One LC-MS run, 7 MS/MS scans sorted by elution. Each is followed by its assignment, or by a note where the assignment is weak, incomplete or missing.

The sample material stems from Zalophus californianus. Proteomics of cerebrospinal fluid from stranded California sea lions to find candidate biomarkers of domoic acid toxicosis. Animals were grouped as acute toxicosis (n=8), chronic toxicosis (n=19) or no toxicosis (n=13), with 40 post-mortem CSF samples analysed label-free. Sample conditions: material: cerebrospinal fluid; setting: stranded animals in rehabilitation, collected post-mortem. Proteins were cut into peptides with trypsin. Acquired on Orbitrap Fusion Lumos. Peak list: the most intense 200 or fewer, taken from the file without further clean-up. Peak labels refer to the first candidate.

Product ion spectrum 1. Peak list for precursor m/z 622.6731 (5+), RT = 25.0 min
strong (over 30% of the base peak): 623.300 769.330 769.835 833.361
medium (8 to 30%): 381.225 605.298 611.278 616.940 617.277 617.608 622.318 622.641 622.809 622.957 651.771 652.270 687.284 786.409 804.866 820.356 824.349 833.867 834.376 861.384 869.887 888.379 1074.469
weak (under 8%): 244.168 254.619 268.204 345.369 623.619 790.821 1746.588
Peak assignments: y3 +PHK = 381.225 | y5 +DD = 611.278 | y7 +NY = 888.379 | y9 +GE = 1074.469 | y13^2+ = 651.771 | y14^2+ +A = 687.284 | b18^2+ = 769.330 | b19^2+ +A = 804.866 | b20^2+ +G = 833.361 | b20-18^2+ = 824.349 | y13^2+ isotope = 652.270 | b18^2+ isotope = 769.835 | b20^2+ isotope = 833.867
Candidate: LKTDN[Deamidated]AGDQHGGGGGGGGAGAAGGGGGENYDDPHK
P(correct): 55%
Next best: LKTDNAGDQ[Deamidated]HGGGGGGGGAGAAGGGGGENYDDPHK (15%); another sequence or form (30%)
The site of the modification is ambiguous.

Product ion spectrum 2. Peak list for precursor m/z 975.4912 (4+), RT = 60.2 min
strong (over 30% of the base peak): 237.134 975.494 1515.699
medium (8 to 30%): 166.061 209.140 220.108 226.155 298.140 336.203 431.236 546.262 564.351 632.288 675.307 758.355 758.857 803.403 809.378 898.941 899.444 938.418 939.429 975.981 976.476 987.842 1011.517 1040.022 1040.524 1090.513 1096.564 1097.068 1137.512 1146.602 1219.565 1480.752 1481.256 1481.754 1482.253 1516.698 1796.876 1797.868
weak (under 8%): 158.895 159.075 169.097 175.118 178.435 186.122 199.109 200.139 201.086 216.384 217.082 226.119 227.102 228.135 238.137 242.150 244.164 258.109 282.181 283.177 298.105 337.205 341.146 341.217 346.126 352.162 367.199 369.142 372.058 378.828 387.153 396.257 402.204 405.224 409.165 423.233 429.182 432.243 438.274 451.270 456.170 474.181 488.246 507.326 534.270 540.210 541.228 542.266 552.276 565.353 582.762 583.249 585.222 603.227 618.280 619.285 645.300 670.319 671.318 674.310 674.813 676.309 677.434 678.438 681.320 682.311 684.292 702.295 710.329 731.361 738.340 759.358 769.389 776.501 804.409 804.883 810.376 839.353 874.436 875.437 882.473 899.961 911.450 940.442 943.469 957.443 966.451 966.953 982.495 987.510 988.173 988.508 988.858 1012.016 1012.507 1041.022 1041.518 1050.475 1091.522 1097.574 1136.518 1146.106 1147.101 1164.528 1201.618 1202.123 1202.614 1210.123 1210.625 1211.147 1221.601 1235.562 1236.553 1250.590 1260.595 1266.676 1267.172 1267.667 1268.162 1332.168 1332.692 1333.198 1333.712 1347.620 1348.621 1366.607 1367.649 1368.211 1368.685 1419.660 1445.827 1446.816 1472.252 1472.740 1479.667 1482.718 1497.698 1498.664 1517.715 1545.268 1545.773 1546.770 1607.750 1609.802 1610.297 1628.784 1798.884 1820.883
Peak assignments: y1 +R = 175.118 | y4 +AAN = 431.236 | y5 +D = 546.262 | y6 +E = 675.307 | y7 +K = 803.403 | y7^2+ = 402.204 | y8 +A = 874.436 | y9^2+ +T = 488.246 | y10 +D = 1090.513 | y11 +E = 1219.565 | y13 +GA = 1347.620 | y13^2+ = 674.310 | y15 +PA = 1515.699 | y15^2+ = 758.355 | y16 +L = 1628.784 | y18 +PA = 1796.876 | y18^2+ = 898.941 | y20^2+ +PK = 1011.517 | y21^2+ +G = 1040.022 | y22^2+ +L = 1096.564 | y23^2+ +V = 1146.106 | y24^2+ +Q = 1210.123 | y25^2+ +L = 1266.676 | y29^2+ = 1480.752 | y29^3+ = 987.510 | y30^2+ +E = 1545.268 | b2 +VH = 237.134 | b3 +V = 336.203 | b4 +S = 423.233 | b5 +E = 552.276 | b6 +E = 681.320 | b7 +G = 738.340 | b8 +A = 809.378 | b9 +E = 938.418 | b11 +PE = 1164.528 | b11^2+ = 582.762 | b12 +A = 1235.562 | b12^2+ = 618.280 | b13 +M = 1366.607 | b14 +L = 1479.667 | b15 +Q = 1607.750 | y15-18 = 1497.698 | y15-17 = 1498.664 | y24-17^2+ = 1201.618 | y29-17^2+ = 1472.252 | b4-18 = 405.224 | b5-18 = 534.270 | b25-18^2+ = 1267.172 | a2 = 209.140 | a11 = 1136.518 | PA internal = 169.097 | EP-28 internal = 199.109 | AK internal = 200.139 | AE internal = 201.086 | SE internal = 217.082 | PAG internal = 226.119 | PK internal = 226.155 | EP internal = 227.102 | QV internal = 228.135 | LQ internal = 242.150 | EGA internal = 258.109 | PAL internal = 282.181 | GPK internal = 283.177 | AEP internal = 298.140 | LQV internal = 341.217 | SEE internal = 346.126 | EEGA internal = 387.153 | LGPK internal = 396.257 | PEAM internal = 429.182 | PKPAL internal = 507.326 | PAGAED internal = 541.228 | PEAML internal = 542.266 | PEAMLQ internal = 670.319 | b2 isotope = 238.137 | b3 isotope = 337.205 | y4 isotope = 432.243 | PEAMLQ internal isotope = 671.318 | y13^2+ isotope = 674.813 | y6 isotope = 676.309 | y15^2+ isotope = 758.857 | y15^2+ 2nd isotope = 759.358 | y7 isotope = 804.409 | b8 isotope = 810.376 | y8 isotope = 875.437 | y18^2+ isotope = 899.444 | b9 isotope = 939.429 | y29^3+ isotope = 987.842 | y29^3+ 2nd isotope = 988.173 | y29^3+ 3rd isotope = 988.508 | y20^2+ isotope = 1012.016 | y21^2+ isotope = 1040.524 | y21^2+ 2nd isotope = 1041.022 | y21^2+ 3rd isotope = 1041.518 | y10 isotope = 1091.522 | y22^2+ isotope = 1097.068 | y22^2+ 2nd isotope = 1097.574 | a11 isotope = 1137.512 | y23^2+ isotope = 1146.602 | y23^2+ 2nd isotope = 1147.101 | y24-17^2+ isotope = 1202.123 | y24^2+ isotope = 1210.625 | b25-18^2+ isotope = 1267.667 | b25-18^2+ 2nd isotope = 1268.162 | y13 isotope = 1348.621 | y29^2+ isotope = 1481.256 | y29^2+ 2nd isotope = 1481.754 | y29^2+ 3rd isotope = 1482.253 | y15 isotope = 1516.698 | y30^2+ isotope = 1545.773 | y18 isotope = 1797.868 | y18 2nd isotope = 1798.884
Candidate: VHVSEEGAEPEAMLQVLGPKPALPAGAEDTAKEDAANR at M+1
P(correct): 98%
Explained intensity: 68%
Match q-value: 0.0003
Protein: Gelsolin (GSN, A0A6P9FCQ6)
Protein positions: 253-290
Stretches of unproven order: V1-H2, P10-E11, P19-K20, P21-A22, P24-A25, G26-A27, A35-N37

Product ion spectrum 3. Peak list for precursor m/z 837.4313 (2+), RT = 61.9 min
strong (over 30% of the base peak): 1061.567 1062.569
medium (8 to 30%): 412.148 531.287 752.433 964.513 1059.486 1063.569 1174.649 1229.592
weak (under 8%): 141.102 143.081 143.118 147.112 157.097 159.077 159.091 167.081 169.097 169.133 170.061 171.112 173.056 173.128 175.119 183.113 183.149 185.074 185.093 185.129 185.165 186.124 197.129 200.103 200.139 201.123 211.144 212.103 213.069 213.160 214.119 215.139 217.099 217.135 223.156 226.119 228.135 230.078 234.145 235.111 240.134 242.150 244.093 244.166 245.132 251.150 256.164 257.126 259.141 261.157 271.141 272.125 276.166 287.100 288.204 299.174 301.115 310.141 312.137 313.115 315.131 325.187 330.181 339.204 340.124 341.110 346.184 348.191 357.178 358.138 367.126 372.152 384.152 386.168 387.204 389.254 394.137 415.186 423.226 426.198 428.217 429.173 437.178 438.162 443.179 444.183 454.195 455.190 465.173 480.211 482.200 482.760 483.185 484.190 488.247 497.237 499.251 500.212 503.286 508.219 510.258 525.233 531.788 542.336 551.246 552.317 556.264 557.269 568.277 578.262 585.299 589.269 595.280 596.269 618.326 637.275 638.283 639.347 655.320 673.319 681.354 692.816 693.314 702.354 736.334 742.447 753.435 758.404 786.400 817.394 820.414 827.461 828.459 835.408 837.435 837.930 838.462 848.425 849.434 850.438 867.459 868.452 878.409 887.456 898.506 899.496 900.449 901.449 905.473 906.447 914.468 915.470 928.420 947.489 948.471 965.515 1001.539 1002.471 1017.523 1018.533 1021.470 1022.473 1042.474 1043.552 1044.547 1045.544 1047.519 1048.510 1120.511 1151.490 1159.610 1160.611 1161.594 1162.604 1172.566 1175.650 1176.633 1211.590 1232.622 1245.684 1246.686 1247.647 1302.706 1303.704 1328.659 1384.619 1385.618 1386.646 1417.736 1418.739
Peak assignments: y1 +R = 175.119 | y2 +T = 276.166 | y3 +I = 389.254 | y4 +Y = 552.317 | y5 +S = 639.347 | y6 +L = 752.433 | y7 +D = 867.459 | y8 +P = 964.513 | y8^2+ = 482.760 | y9 +P = 1061.567 | y9^2+ = 531.287 | y10 +L = 1174.649 | y11 +A = 1245.684 | y12 +G = 1302.706 | y13 +N[Deamidated] = 1417.736 | b2 +AA = 143.081 | b3 +N = 257.126 | b4 +N[Deamidated] = 372.152 | b5 +G = 429.173 | b6 +A = 500.212 | y2-17 = 259.141 | y8-17 = 947.489 | y9-18 = 1043.552 | y9-17 = 1044.547 | b5-17 = 412.148 | b6-18 = 482.200 | b6-17 = 483.185 | b7-18 = 595.280 | b7-17 = 596.269 | b8-17 = 693.314 | prec^2+ = 837.435 | N[Deamidated]G internal = 173.056 | LS-28 internal = 173.128 | LS-18 internal = 183.113 | LP-28 internal = 183.149 | AL internal = 185.129 | IT-18 internal = 197.129 | LS internal = 201.123 | LP internal = 211.144 | IT internal = 215.139 | NN[Deamidated] internal = 230.078 | GAL internal = 242.150 | N[Deamidated]GA internal = 244.093 | NN[Deamidated]G internal = 287.100 | ANN[Deamidated] internal = 301.115 | PPD internal = 310.141 | GALP internal = 339.204 | N[Deamidated]GAL internal = 357.178 | ANN[Deamidated]G internal = 358.138 | LPPD internal = 423.226 | PPDLS internal = 510.258 | PPDLSY internal = 673.319 | b6-17 isotope = 484.190 | y9^2+ isotope = 531.788 | y6 isotope = 753.435 | prec^2+ isotope = 837.930 | y8 isotope = 965.515 | y9-17 isotope = 1045.544 | y9 isotope = 1062.569 | y9 2nd isotope = 1063.569 | y10 isotope = 1175.650 | y11 isotope = 1246.686 | y12 isotope = 1303.704 | y13 isotope = 1418.739
Candidate: AANN[Deamidated]GALPPDLSYITR
P(correct): 90%
Next best: AAN[Deamidated]NGALPPDLSYITR (10%)
The site of the modification is ambiguous.
Explained intensity: 54%
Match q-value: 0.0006
Protein: Cytochrome c1, heme protein, mitochondrial (LOC113926313, A0A6J2DK02)
Protein positions: 187-202
Stretches of unproven order: none

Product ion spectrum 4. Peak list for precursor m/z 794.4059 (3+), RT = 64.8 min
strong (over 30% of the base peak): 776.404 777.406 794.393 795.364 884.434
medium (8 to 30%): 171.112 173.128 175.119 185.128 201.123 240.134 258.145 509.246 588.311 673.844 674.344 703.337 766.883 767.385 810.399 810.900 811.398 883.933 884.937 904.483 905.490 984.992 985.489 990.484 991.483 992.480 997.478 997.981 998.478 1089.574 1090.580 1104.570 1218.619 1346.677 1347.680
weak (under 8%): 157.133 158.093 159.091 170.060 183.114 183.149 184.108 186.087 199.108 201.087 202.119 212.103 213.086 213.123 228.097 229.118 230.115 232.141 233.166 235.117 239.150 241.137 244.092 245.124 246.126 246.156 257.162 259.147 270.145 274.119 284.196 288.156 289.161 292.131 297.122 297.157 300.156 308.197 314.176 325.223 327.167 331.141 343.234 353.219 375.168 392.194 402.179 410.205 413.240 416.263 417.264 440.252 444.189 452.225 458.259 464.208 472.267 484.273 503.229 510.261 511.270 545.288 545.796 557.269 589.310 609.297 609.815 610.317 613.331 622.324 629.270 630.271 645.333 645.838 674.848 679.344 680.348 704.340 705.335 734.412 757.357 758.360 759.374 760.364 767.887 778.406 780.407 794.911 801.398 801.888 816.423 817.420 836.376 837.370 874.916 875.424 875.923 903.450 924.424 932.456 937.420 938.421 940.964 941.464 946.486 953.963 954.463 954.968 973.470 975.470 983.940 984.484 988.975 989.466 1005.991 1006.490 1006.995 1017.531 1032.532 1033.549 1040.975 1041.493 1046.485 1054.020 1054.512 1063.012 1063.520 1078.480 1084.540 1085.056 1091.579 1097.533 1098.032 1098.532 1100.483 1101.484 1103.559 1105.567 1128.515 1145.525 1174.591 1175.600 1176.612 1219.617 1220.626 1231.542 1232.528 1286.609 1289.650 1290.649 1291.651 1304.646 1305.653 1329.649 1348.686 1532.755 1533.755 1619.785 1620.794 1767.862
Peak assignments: y1 +R = 175.119 | y2 +G = 232.141 | y3 +G = 289.161 | y4 +Y = 452.225 | y5 +G = 509.246 | y6 +L = 622.324 | y7 +G = 679.344 | y8 +P = 776.404 | y11 +GQK = 1089.574 | y11^2+ = 545.288 | y12 +E = 1218.619 | y12^2+ = 609.815 | y13 +A = 1289.650 | y13^2+ = 645.333 | y14 +G = 1346.677 | y14^2+ = 673.844 | y15 +W = 1532.755 | y15^2+ = 766.883 | y16 +S = 1619.785 | y16^2+ = 810.399 | y17^2+ +F = 883.933 | b2 +GL = 171.112 | b3 +S = 258.145 | b5 +LS = 458.259 | b22^2+ = 1103.559 | y1-17 = 158.093 | y8-17 = 759.374 | y14-17 = 1329.649 | y15-17^2+ = 758.360 | y16-18^2+ = 801.398 | y16-17^2+ = 801.888 | y17-18^2+ = 874.916 | y17-17^2+ = 875.424 | b3-18 = 240.134 | b4-18 = 353.219 | b5-18 = 440.252 | LS-28 internal = 173.128 | LS-18 internal = 183.114 | GQ internal = 186.087 | AE internal = 201.087 | LS internal = 201.123 | QK internal = 257.162 | SLS-18 internal = 270.145 | SW internal = 274.119 | SLS internal = 288.156 | SWG internal = 331.141 | SWGA internal = 402.179 | WGAE internal = 444.189 | W immonium = 159.091 | b3-18 isotope = 241.137 | b3 isotope = 259.147 | y12^2+ isotope = 610.317 | y13^2+ isotope = 645.838 | y14^2+ isotope = 674.344 | y14^2+ 2nd isotope = 674.848 | y7 isotope = 680.348 | y15^2+ isotope = 767.385 | y15^2+ 2nd isotope = 767.887 | y8 isotope = 777.406 | y8 2nd isotope = 778.406 | y16^2+ isotope = 810.900 | y16^2+ 2nd isotope = 811.398 | y17-17^2+ isotope = 875.923 | y17^2+ isotope = 884.434 | y17^2+ 2nd isotope = 884.937 | y11 isotope = 1090.580 | y11 2nd isotope = 1091.579 | y12 isotope = 1219.617 | y12 2nd isotope = 1220.626 | y13 isotope = 1290.649 | y13 2nd isotope = 1291.651 | y14 isotope = 1347.680 | y14 2nd isotope = 1348.686 | y15 isotope = 1533.755 | y16 isotope = 1620.794
Candidate: GLSLSRFSWGAEGQKPGLGYGGR at M+1
P(correct): 90%
Explained intensity: 53%
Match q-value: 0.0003
Protein: Myelin basic protein (LOC113912685, A0A6J2BJE3)
Protein positions: 269-291
Stretches of unproven order: G1-L2, L4-S5, G13-K15

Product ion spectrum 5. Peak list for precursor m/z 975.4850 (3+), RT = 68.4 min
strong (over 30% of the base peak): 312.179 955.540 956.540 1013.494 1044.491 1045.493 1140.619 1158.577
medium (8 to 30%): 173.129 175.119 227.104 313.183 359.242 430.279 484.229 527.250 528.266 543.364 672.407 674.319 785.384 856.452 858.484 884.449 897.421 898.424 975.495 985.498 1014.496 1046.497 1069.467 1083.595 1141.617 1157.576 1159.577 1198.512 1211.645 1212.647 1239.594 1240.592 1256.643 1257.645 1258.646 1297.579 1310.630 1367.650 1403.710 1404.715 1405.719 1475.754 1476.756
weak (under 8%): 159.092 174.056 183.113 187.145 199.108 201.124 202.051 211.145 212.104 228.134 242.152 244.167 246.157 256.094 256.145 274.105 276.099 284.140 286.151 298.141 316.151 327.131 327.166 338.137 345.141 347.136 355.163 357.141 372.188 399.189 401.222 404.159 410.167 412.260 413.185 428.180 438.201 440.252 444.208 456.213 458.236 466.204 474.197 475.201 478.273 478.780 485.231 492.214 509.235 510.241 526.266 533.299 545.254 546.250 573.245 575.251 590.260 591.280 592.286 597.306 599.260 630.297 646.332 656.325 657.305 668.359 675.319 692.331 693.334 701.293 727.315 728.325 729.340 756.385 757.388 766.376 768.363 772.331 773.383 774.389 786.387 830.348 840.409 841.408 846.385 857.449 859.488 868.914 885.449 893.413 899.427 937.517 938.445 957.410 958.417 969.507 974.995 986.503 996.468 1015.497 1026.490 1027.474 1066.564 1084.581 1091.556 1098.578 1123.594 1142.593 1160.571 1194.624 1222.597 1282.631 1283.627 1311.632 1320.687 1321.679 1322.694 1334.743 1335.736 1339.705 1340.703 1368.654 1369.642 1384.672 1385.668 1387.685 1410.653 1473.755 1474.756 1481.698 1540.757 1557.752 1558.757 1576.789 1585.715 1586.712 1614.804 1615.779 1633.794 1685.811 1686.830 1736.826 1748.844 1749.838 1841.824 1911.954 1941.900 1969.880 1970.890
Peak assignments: y1 +R = 175.119 | y2 +A = 246.157 | y3 +L = 359.242 | y4 +A = 430.279 | y5 +L = 543.364 | y6 +E = 672.407 | y7 +W = 858.484 | y8 +P = 955.540 | y8^2+ = 478.273 | y9 +Q = 1083.595 | y10 +G = 1140.619 | y11 +A = 1211.645 | y12 +Q = 1339.705 | y14 +GW[Dioxidation] = 1614.804 | y17 +PEA = 1911.954 | y24^2+ = 1384.672 | b2 +RE = 286.151 | b6 = 785.384 | b7 +V = 884.449 | b8 +E = 1013.494 | b10 +PE = 1239.594 | b11 +A = 1310.630 | b12 +G = 1367.650 | b13 +W[Dioxidation] = 1585.715 | b16 +QAG = 1841.824 | b17 +Q = 1969.880 | y8-18 = 937.517 | y9-17 = 1066.564 | y9-18^2+ = 533.299 | y10-17 = 1123.594 | y11-17 = 1194.624 | y12-17 = 1322.694 | y13-17 = 1540.757 | b6-17 = 768.363 | b8-17 = 996.468 | a6 = 757.388 | a7 = 856.452 | a8 = 985.498 | a11 = 1282.631 | a17 = 1941.900 | EP-28 internal = 199.108 | EP internal = 227.104 | PW-28 internal = 256.145 | GW[Dioxidation] internal = 276.099 | PW internal = 284.140 | PEA internal = 298.141 | W[Dioxidation]Q internal = 347.136 | PEAG internal = 355.163 | GW[Dioxidation]Q internal = 404.159 | PWE internal = 413.185 | PWEL internal = 526.266 | PWELA internal = 597.306 | PEAGW[Dioxidation]Q internal = 701.293 | W immonium = 159.092 | y8^2+ isotope = 478.780 | b6 isotope = 786.387 | a7 isotope = 857.449 | y7 isotope = 859.488 | b7 isotope = 885.449 | y8 isotope = 956.540 | a8 isotope = 986.503 | b8 isotope = 1014.496 | b8 2nd isotope = 1015.497 | y10 isotope = 1141.617 | y11 isotope = 1212.647 | b10 isotope = 1240.592 | a11 isotope = 1283.627 | b11 isotope = 1311.632 | y12 isotope = 1340.703 | b12 isotope = 1368.654 | b13 isotope = 1586.712 | b17 isotope = 1970.890
Candidate: RELEQEVEPEAGW[Dioxidation]QAGQPWELALAR
P(correct): 90%
Explained intensity: 47%
Protein: Apolipoprotein E (APOE, Q7M2U7)
Protein positions: 38-62
Stretches of unproven order: L3-E6, P9-E10

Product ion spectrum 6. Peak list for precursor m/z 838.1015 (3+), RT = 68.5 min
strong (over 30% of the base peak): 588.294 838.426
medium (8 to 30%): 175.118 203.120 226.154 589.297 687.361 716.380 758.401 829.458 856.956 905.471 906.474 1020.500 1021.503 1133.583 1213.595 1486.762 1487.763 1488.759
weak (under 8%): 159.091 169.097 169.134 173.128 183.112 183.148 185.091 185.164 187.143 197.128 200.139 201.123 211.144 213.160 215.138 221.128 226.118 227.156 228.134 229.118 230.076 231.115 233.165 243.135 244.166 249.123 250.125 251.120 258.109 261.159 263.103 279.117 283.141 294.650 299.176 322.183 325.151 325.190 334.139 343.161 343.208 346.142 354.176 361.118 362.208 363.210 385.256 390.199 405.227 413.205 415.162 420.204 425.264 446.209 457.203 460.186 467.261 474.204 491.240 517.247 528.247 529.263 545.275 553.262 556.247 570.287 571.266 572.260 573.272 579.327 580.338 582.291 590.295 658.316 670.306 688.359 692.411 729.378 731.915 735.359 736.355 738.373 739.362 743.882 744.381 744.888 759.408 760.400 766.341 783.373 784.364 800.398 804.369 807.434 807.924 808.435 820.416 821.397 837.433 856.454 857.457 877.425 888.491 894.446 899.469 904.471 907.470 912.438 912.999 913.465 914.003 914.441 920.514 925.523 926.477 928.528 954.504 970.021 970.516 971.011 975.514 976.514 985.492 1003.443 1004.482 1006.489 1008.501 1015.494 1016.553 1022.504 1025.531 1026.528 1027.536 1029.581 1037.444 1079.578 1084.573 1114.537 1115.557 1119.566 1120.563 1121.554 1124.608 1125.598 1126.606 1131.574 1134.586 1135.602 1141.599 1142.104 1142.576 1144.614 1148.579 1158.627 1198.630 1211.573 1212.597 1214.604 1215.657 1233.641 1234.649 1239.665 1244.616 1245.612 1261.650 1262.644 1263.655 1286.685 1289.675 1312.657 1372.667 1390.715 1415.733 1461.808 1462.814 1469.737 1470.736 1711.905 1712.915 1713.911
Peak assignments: y1 +R = 175.118 | y3 +NM = 420.204 | y4 +A = 491.240 | y5 +P = 588.294 | y5^2+ = 294.650 | y6 +V = 687.361 | y7 +A = 758.401 | y8 +F = 905.471 | y9 +D = 1020.500 | y10 +I = 1133.583 | y11 +Q = 1261.650 | y13 +PQ = 1486.762 | y13^2+ = 743.882 | y14^2+ +K = 807.924 | y15 +P = 1711.905 | y15^2+ = 856.454 | y16^2+ +L = 912.999 | y17^2+ +N = 970.021 | b2 +VM = 231.115 | b3 +D = 346.142 | b4 +N = 460.186 | b5 +L = 573.272 | b7 +NL = 800.398 | b9 +PK = 1025.531 | y5-17 = 571.266 | y10-18 = 1115.557 | y11-17 = 1244.616 | y12-17 = 1372.667 | y13-17 = 1469.737 | y13-17^2+ = 735.359 | b5-17 = 556.247 | b7-17 = 783.373 | b11-17 = 1233.641 | b16-17^2+ = 904.471 | a2 = 203.120 | a5 = 545.275 | PA internal = 169.097 | VP-28 internal = 169.134 | LP-28 internal = 183.148 | VP internal = 197.128 | NL-28 internal = 200.139 | ID-28 internal = 201.123 | LP internal = 211.144 | PQ internal = 226.118 | PK internal = 226.154 | NL internal = 228.134 | ID internal = 229.118 | DN internal = 230.076 | DF internal = 263.103 | PAN internal = 283.141 | NLP internal = 325.190 | DFA internal = 334.139 | DNL internal = 343.161 | PQQ internal = 354.176 | MDN internal = 361.118 | DNLN internal = 457.203 | PQQI internal = 467.261 | MDNL internal = 474.204 | PKPQQ internal = 579.327 | PQQID internal = 582.291 | PKPQQI internal = 692.411 | PK internal isotope = 227.156 | y5 isotope = 589.297 | y6 isotope = 688.359 | y13^2+ isotope = 744.381 | y13^2+ 2nd isotope = 744.888 | y7 isotope = 759.408 | y15^2+ isotope = 856.956 | y15^2+ 2nd isotope = 857.457 | y8 isotope = 906.474 | y8 2nd isotope = 907.470 | y17^2+ isotope = 970.516 | y17^2+ 2nd isotope = 971.011 | y9 isotope = 1021.503 | y9 2nd isotope = 1022.504 | b9 isotope = 1026.528 | b9 2nd isotope = 1027.536 | y10 isotope = 1134.586 | b11-17 isotope = 1234.649 | y11-17 isotope = 1245.612 | y11 isotope = 1262.644 | y11 2nd isotope = 1263.655 | y13-17 isotope = 1470.736 | y13 isotope = 1487.763 | y13 2nd isotope = 1488.759 | y15 isotope = 1712.915 | y15 2nd isotope = 1713.911
Candidate: VMDNLNLPKPQQIDFAVPANMR at M+1
P(correct): 95%
Explained intensity: 54%
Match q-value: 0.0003
Protein: Persulfide dioxygenase ETHE1, mitochondrial (ETHE1, A0A6J2EYM7)
Protein positions: 225-246
Stretches of unproven order: V1-M2, P10-Q11, N20-M21

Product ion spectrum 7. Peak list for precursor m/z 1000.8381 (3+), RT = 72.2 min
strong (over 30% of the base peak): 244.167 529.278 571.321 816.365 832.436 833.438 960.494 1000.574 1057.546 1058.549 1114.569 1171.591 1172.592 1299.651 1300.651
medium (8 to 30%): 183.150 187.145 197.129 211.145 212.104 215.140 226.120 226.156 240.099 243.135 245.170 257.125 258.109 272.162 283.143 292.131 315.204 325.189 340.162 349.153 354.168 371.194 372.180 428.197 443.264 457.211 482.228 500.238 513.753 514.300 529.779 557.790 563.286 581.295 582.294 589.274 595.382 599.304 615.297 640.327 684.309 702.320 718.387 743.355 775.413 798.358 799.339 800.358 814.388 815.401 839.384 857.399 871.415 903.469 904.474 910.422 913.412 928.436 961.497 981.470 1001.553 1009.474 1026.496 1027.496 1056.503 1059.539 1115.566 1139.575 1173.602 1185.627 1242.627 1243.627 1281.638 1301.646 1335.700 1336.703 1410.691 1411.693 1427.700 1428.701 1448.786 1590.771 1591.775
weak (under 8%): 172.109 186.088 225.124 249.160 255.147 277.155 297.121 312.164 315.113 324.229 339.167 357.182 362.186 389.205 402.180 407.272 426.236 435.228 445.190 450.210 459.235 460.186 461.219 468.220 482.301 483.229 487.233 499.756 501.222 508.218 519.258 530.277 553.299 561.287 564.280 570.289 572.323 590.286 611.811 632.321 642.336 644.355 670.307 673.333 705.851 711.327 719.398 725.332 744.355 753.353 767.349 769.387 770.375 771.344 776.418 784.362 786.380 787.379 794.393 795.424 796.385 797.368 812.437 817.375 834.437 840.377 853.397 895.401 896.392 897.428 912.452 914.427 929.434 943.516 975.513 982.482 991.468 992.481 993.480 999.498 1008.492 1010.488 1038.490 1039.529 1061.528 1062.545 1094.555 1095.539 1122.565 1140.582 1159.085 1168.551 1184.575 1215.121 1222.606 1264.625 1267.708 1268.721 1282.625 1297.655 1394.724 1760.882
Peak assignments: y2 +PK = 244.167 | y3 +A = 315.204 | y4 +Q = 443.264 | y5 +A = 514.300 | y6 +G = 571.321 | y7 +F = 718.387 | y8 +G = 775.413 | y9 +G = 832.436 | y10 +A = 903.469 | y11 +G = 960.494 | y12 +P = 1057.546 | y12^2+ = 529.278 | y13 +G = 1114.569 | y13^2+ = 557.790 | y14 +G = 1171.591 | y15 +A = 1242.627 | y16 +G = 1299.651 | y17 +Q = 1427.700 | y18 +Y = 1590.771 | y20 +GL = 1760.882 | b2 +EL = 243.135 | b3 +E = 372.180 | b4 +Q = 500.238 | b5 +V = 599.304 | b6 +C = 702.320 | b7 +N = 816.365 | b8 +P = 913.412 | b9 +I = 1026.496 | b10 +I = 1139.575 | b12 +TG = 1297.655 | y2-18 = 226.156 | y4-17 = 426.236 | y16-17 = 1282.625 | y17-17 = 1410.691 | y17-17^2+ = 705.851 | y18-17^2+ = 787.379 | b2-18 = 225.124 | b3-18 = 354.168 | b4-18 = 482.228 | b5-18 = 581.295 | b6-18 = 684.309 | b7-17 = 799.339 | b8-18 = 895.401 | b8-17 = 896.392 | b9-18 = 1008.492 | b9-17 = 1009.474 | b10-17 = 1122.565 | a2 = 215.140 | PI-28 internal = 183.150 | QG internal = 186.088 | PI internal = 211.145 | NP internal = 212.104 | PGA internal = 226.120 | EQ-18 internal = 240.099 | LY-28 internal = 249.160 | QGA internal = 257.125 | EQ internal = 258.109 | ITG internal = 272.162 | LY internal = 277.155 | AGGP internal = 283.143 | YQ internal = 292.131 | CNP internal = 315.113 | PII internal = 324.229 | NPI internal = 325.189 | PGAGG internal = 340.162 | YQG internal = 349.153 | LEQ internal = 371.194 | CNPI internal = 428.197 | TGLY internal = 435.228 | QVCN internal = 445.190 | EQVC internal = 460.186 | PIITG internal = 482.301 | PGAGGF internal = 487.233 | PIITGL internal = 595.382 | y2 isotope = 245.170 | b4-18 isotope = 483.229 | y12^2+ isotope = 529.779 | y12^2+ 2nd isotope = 530.277 | y6 isotope = 572.323 | b5-18 isotope = 582.294 | y8 isotope = 776.418 | b7 isotope = 817.375 | y9 isotope = 833.438 | y9 2nd isotope = 834.437 | y10 isotope = 904.474 | y11 isotope = 961.497 | b9 isotope = 1027.496 | y12 isotope = 1058.549 | y13 isotope = 1115.566 | b10 isotope = 1140.582 | y14 isotope = 1172.592 | y14 2nd isotope = 1173.602 | y15 isotope = 1243.627 | y16 isotope = 1300.651 | y16 2nd isotope = 1301.646 | y17-17 isotope = 1411.693 | y17 isotope = 1428.701 | y18 isotope = 1591.775
Candidate: ELEQVCNPIITGLYQGAGGPGAGGFGAQAPK
P(correct): 99%
Explained intensity: 69%
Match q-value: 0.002
Protein: Heat shock 70 kDa protein 1B (HSPA1B, A0A6J2DV40)
Protein positions: 598-628
Stretches of unproven order: E1-L2, P30-K31